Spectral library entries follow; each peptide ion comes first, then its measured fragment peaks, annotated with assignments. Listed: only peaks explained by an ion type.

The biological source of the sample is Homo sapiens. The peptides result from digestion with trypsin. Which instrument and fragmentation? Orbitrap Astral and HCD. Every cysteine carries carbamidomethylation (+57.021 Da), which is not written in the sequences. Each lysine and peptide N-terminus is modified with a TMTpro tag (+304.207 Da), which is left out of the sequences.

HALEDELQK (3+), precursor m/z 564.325
110.071	61	imm(H)
221.640	50	b1 2+
245.076	24	internal ED
257.161	29	b2 2+
281.680	27	y2-NH3 2+
305.214	40	tag ion
313.700	39	b3 2+
378.221	49	b4 2+
414.277	21	a1
435.733	95	b5 2+
442.273	76	b1
451.320	100	y1
500.260	51	b6 2+
513.309	61	b2
562.352	62	y2-NH3
579.379	38	y2
626.392	25	b3
692.462	16	y3
755.438	26	b4
870.461	35	b5
936.530	18	y5
999.511	31	b6
Match probability: 0.99